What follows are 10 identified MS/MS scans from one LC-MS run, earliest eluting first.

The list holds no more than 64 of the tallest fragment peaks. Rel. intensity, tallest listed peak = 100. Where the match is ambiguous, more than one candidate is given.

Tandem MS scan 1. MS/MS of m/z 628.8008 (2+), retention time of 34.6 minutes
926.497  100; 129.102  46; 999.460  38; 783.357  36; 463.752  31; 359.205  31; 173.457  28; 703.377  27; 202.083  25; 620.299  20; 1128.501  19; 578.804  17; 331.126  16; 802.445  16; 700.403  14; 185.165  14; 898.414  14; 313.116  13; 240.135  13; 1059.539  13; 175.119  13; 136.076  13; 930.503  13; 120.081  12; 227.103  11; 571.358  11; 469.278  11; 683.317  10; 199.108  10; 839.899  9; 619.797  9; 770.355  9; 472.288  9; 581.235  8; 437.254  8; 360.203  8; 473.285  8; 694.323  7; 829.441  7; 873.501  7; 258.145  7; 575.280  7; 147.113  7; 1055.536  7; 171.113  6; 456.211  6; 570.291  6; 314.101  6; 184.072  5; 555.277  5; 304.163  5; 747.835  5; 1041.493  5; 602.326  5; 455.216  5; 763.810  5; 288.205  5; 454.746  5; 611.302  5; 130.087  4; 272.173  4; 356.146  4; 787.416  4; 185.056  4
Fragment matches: y1+ +R = 175.119 | y5+ = 683.317 | y6+ +S = 770.355 | y8+ +GA = 898.414 | y9+ +T = 999.460 | y10+ +E = 1128.501 | b2+ +KE = 258.145 | b2-H2O+ = 240.135 | p-H2O++ = 619.797 | p-NH3++ = 620.299 | imm. F = 120.081
Best match: KETGASSFLC[+58.0055]R [probable]
Probable second peptide in the scan: TPEQVTEIANR (2+, m/z 629.33): b2+ = 199.108 | y3+ = 360.203 | b4+ = 456.211 | y4+ = 473.285 | b5+ = 555.277 | y5+ = 602.326 | y6+ = 703.377 | y7+ = 802.445 | y8+ = 930.503 | y9+ = 1059.539

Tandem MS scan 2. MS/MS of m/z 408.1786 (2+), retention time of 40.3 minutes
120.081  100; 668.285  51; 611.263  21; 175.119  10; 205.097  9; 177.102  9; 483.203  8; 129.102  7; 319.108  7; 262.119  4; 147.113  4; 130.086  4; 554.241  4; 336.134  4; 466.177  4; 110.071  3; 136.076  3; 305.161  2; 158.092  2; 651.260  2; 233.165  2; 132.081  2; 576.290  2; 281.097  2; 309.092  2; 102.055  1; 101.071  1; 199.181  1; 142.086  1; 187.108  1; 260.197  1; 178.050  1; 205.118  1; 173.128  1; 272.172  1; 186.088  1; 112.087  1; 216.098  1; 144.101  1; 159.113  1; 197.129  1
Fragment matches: y1+ +R = 175.119 | y2+ +C[+58.0055] = 336.134 | y3+ +F = 483.203 | y4+ +A = 554.241 | y5+ +G = 611.263 | y6+ +G = 668.285 | b2+ +FG = 205.097 | b3+ +G = 262.119 | y1-NH3+ = 158.092 | y2-NH3+ = 319.108 | y3-NH3+ = 466.177 | y6-NH3+ = 651.260 | a2+ = 177.102 | internal GGA = 186.088 | internal FC[+58.0055]-CO = 281.097 | internal FC[+58.0055] = 309.092 | imm. R-NH3 = 112.087 | imm. F = 120.081
Best match: FGGAFC[+58.0055]R [probable]

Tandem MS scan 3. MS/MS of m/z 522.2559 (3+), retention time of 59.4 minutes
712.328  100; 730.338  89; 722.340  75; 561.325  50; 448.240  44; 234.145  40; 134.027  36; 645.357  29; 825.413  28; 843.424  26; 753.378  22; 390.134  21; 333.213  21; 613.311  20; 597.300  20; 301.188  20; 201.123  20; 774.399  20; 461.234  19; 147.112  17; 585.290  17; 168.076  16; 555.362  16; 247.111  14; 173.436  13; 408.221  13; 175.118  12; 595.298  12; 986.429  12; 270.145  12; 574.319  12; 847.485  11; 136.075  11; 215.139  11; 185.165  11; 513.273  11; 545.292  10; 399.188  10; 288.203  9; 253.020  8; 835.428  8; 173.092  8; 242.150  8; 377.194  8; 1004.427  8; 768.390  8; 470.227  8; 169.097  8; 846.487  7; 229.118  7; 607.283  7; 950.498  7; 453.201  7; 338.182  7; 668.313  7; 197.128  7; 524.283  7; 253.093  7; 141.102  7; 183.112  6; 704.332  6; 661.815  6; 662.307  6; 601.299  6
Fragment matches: y1+ +K = 147.112 | y2+ +S = 234.145 | y3+ +V = 333.213 | y4+ +D = 448.240 | y5+ +L = 561.325 | y6+ +C[+58.0055] = 722.340 | y7+ +L = 835.428 | y11++ = 661.815 | b6+ = 730.338 | b7+ +L = 843.424 | b8+ +C[+58.0055] = 1004.427 | y6-H2O+ = 704.332 | b5-H2O+ = 597.300 | b6-H2O+ = 712.328 | b7-H2O+ = 825.413 | b8-H2O+ = 986.429 | a2+ = 215.139 | internal DL-CO = 201.123 | internal DL = 229.118 | internal DLC[+58.0055] = 390.134 | y11++ M+1 = 662.307
Best match: EIRTDDLC[+58.0055]LDVSK [probable]

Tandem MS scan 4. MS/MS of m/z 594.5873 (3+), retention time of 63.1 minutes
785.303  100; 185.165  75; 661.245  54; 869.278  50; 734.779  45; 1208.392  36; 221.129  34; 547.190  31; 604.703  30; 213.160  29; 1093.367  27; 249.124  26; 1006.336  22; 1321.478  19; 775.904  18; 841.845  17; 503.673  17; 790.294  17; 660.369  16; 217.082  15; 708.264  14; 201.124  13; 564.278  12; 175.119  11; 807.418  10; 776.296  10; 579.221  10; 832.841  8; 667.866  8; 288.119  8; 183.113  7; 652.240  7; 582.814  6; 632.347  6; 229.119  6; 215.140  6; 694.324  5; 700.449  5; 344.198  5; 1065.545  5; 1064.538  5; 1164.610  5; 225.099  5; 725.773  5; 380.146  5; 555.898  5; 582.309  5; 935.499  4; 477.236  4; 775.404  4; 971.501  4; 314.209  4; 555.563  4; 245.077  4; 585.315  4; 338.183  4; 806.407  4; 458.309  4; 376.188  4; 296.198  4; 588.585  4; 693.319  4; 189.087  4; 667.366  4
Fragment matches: y1+ +R = 175.119 | y4+ +C[+58.0055]NE = 579.221 | y5+ +E = 708.264 | y6+ +C[+58.0055] = 869.278 | y7+ +H = 1006.336 | y7++ = 503.673 | y8+ +S = 1093.367 | y8++ = 547.190 | y9+ +D = 1208.392 | y9++ = 604.703 | y10+ +L = 1321.478 | y10++ = 661.245 | y11++ +F = 734.779 | y12++ +T = 785.303 | y13++ +L = 841.845 | b2+ +VL = 213.160 | b3+ +T = 314.209 | y10-H2O++ = 652.240 | y11-H2O++ = 725.773 | y12-H2O++ = 776.296 | y13-H2O++ = 832.841 | b3-H2O+ = 296.198 | a2+ = 185.165 | p-H2O+++ = 588.585 | internal LD-CO = 201.124 | internal LT = 215.140 | internal TF-CO = 221.129 | internal SH = 225.099 | internal LD = 229.119 | internal TF = 249.124 | internal FLD = 376.188 | internal TFLD = 477.236
Best match: VLTFLDSHC[+58.0055]EC[+58.0055]NER [probable]

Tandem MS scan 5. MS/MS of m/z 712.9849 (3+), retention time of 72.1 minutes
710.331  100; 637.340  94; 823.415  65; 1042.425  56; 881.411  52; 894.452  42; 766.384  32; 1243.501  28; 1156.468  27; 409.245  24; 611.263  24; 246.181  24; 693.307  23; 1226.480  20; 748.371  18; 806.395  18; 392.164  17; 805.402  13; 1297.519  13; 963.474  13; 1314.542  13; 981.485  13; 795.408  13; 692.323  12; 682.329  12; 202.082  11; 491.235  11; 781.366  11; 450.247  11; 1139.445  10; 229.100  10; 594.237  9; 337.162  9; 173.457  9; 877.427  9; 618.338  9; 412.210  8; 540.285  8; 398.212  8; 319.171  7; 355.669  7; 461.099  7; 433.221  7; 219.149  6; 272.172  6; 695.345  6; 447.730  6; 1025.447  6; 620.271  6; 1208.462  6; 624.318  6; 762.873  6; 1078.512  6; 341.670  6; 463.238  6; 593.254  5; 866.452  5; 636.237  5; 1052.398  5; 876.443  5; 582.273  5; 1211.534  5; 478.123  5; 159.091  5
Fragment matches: y2+ +VK = 246.181 | y3+ +Y = 409.245 | y4+ +M = 540.285 | y5+ +P = 637.340 | y5++ = 319.171 | y6+ +E = 766.384 | y7+ +D = 881.411 | y8+ +C[+58.0055] = 1042.425 | y9+ +N = 1156.468 | y10+ +S = 1243.501 | y11+ +A = 1314.542 | b3+ +QAH = 337.162 | b4+ +L = 450.247 | b5+ +C[+58.0055] = 611.263 | b6+ +V = 710.331 | b6++ = 355.669 | b7+ +L = 823.415 | b7++ = 412.210 | b8+ +A = 894.452 | b8++ = 447.730 | b9+ +S = 981.485 | y6-H2O+ = 748.371 | y9-NH3+ = 1139.445 | y10-NH3+ = 1226.480 | y11-NH3+ = 1297.519 | b4-NH3+ = 433.221 | b5-H2O+ = 593.254 | b5-NH3+ = 594.237 | b6-H2O+ = 692.323 | b6-NH3+ = 693.307 | b7-H2O+ = 805.402 | b7-NH3+ = 806.395 | b8-H2O+ = 876.443 | b8-NH3+ = 877.427 | b9-H2O+ = 963.474 | a6+ = 682.329 | a8+ = 866.452 | internal SN = 202.082 | internal PM = 229.100 | internal PMY = 392.164 | internal SNC[+58.0055]D = 478.123 | internal PMYV = 491.235
Best match: QAHLC[+58.0055]VLASNC[+58.0055]DEPMYVK [probable]

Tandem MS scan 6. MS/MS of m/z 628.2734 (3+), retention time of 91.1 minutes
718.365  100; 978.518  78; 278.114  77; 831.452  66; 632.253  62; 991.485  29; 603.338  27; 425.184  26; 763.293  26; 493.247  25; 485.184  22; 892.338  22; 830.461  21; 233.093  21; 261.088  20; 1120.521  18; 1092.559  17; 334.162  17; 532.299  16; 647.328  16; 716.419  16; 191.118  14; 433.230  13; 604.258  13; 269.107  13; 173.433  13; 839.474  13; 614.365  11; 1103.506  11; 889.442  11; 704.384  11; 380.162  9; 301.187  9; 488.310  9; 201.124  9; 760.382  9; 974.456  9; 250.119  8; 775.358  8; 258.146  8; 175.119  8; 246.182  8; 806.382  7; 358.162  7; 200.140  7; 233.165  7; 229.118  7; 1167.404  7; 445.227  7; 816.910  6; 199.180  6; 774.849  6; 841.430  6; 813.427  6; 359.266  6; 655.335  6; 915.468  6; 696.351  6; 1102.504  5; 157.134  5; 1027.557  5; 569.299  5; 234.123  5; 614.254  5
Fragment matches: y2+ +VK = 246.182 | y3+ +L = 359.266 | y4+ +E = 488.310 | y5+ +D = 603.338 | y6+ +L = 716.419 | y7+ +N = 830.461 | y8+ +C[+58.0055] = 991.485 | y9+ +E = 1120.521 | b2+ +HM = 269.107 | b4+ +SE = 485.184 | b5+ +F = 632.253 | b6+ +M = 763.293 | b7+ +E = 892.338 | b9+ +C[+58.0055]N = 1167.404 | y8-NH3+ = 974.456 | y9-H2O+ = 1102.504 | y9-NH3+ = 1103.506 | a5+ = 604.258 | internal LDE = 358.162
Best match: HMSEFMEC[+58.0055]NLDELVK [probable]

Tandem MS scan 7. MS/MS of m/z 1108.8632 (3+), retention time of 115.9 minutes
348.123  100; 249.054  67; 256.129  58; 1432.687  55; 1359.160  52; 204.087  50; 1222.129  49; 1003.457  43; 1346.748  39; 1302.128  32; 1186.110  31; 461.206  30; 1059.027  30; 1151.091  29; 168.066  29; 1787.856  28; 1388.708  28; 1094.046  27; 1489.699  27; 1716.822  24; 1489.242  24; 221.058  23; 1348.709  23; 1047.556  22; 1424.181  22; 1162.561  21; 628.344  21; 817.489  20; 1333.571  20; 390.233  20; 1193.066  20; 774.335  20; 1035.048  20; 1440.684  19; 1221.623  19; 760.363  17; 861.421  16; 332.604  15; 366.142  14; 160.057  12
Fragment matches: y4+ = 390.233 | y8+ = 817.489 | y13+ = 1388.708 | y16+ +AEQ = 1716.822 | y17+ +A = 1787.856 | y21++ = 1094.046 | y23++ +AL = 1186.110 | y24++ +A = 1221.623 | y25++ +C[+58.0055] = 1302.128 | y26++ +N = 1359.160 | y27++ +F = 1432.687 | y28++ +L = 1489.242 | b2+ +SC[+58.0055] = 249.054 | b3+ +V = 348.123 | b4+ +L = 461.206 | y27-NH3++ = 1424.181 | a2+ = 221.058 | y24++ M+1 = 1222.129
Best match: SC[+58.0055]VLFNC[+58.0055]AALASQIAAEQNLDNDEGLKTAAK [probable]

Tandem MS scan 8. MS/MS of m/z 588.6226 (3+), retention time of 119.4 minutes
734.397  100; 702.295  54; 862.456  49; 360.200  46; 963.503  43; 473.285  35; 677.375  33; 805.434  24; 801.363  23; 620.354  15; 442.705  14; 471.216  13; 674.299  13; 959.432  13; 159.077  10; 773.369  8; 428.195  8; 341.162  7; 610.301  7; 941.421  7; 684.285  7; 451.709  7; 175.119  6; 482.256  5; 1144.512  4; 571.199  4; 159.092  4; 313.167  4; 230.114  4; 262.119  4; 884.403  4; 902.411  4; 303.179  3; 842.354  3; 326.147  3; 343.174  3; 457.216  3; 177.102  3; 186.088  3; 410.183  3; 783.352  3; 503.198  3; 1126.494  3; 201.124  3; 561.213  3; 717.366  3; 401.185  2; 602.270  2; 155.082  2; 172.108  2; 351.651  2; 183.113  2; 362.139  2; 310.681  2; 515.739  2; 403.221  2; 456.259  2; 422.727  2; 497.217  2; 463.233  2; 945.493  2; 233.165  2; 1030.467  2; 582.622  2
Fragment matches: y1+ +R = 175.119 | y2+ +Q = 303.179 | y3+ +G = 360.200 | y4+ +L = 473.285 | y5+ +F = 620.354 | y5++ = 310.681 | y6+ +G = 677.375 | y7+ +G = 734.397 | y8+ +A = 805.434 | y8++ = 403.221 | y9+ +G = 862.456 | y10+ +T = 963.503 | y10++ = 482.256 | b2+ +PG = 155.082 | b3+ +W = 341.162 | b4+ +S = 428.195 | b6+ +C[+58.0055]L = 702.295 | b7+ +V = 801.363 | b8+ +T = 902.411 | b9+ +G = 959.432 | b10+ +A = 1030.467 | b12+ +GG = 1144.512 | y3-NH3+ = 343.174 | y4-NH3+ = 456.259 | y7-NH3+ = 717.366 | y10-H2O+ = 945.493 | b4-H2O+ = 410.183 | b5-H2O+ = 571.199 | b6-H2O+ = 684.285 | b7-H2O+ = 783.352 | b8-H2O+ = 884.403 | b9-H2O+ = 941.421 | b12-H2O+ = 1126.494 | a3+ = 313.167 | a6+ = 674.299 | a7+ = 773.369 | p-H2O+++ = 582.622 | internal TG = 159.077 | internal VT-H2O = 183.113 | internal GQ = 186.088 | internal VT = 201.124 | internal TGA = 230.114 | internal GGF = 262.119 | internal SC[+58.0055]L = 362.139 | imm. W = 159.092
Best match: PGWSC[+58.0055]LVTGAGGFLGQR [probable]

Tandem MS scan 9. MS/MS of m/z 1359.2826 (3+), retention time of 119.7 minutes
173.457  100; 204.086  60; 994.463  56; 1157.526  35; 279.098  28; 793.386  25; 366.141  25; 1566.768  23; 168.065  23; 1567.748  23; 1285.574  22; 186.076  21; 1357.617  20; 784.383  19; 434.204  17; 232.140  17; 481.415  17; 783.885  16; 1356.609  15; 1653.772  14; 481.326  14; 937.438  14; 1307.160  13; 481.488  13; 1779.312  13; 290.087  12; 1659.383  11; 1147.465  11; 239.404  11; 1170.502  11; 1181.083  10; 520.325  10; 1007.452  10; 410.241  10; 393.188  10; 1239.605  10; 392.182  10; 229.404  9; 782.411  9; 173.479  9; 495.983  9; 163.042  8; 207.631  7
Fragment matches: y2+ +GR = 232.140 | y4+ +SD = 434.204 | y7+ +PYV = 793.386 | y9+ +GS = 937.438 | y10+ +G = 994.463 | y11+ +Y = 1157.526 | y12+ +Q = 1285.574 | y13+ +A = 1356.609 | y15+ +PL = 1566.768 | y15++ = 783.885 | y16+ +S = 1653.772 | b2+ +DY = 279.098 | b3+ +L = 392.182 | internal PLAQ = 410.241 | y15++ M+1 = 784.383 | y13+ M+1 = 1357.617 | y15+ M+1 = 1567.748
Best match: DYLQSESC[+58.0055]SLSSEQHDITIDLSPLAQYGGSPYVSDGR [probable]

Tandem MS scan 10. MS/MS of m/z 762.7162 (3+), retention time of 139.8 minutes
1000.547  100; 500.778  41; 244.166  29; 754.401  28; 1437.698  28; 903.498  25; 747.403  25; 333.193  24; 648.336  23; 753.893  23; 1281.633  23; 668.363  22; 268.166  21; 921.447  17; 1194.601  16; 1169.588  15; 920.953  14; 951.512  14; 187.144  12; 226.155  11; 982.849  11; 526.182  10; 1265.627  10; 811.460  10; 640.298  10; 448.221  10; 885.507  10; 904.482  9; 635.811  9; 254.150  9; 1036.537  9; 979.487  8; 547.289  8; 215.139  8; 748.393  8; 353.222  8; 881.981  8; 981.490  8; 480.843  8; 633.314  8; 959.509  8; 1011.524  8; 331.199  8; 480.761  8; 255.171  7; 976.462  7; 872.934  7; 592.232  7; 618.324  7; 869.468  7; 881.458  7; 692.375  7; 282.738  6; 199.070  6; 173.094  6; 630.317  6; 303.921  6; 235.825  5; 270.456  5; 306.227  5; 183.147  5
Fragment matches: y2+ +WK = 333.193 | y3+ +D = 448.221 | y4+ +V = 547.289 | y5+ +T = 648.336 | y6+ +V = 747.403 | y8+ +GV = 903.498 | y9+ +P = 1000.547 | y9++ = 500.778 | b2+ +AT = 173.094 | b9+ = 976.462 | b3-H2O+ = 268.166 | internal PGV = 254.150 | internal PGVV = 353.222
Best match: ATLVC[+58.0055]TITDFYPGVVTVDWK [probable]

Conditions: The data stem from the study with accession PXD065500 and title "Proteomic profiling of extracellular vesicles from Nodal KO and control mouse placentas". Sample organism: Mus musculus. Extracellular vesicles were isolated from embryonic day 10.5 placentas of control mice and mice with a uterine-specific Nodal knockout. Proteomes of the vesicles were compared to see whether they reflect impaired placentation and midgestational pregnancy complications. Recorded for this sample: material: placental extracellular vesicles; time: embryonic day 10.5; extract: size exclusion chromatography EVs, gel band. The protein sample was treated with trypsin for digestion. Measured on Orbitrap Fusion.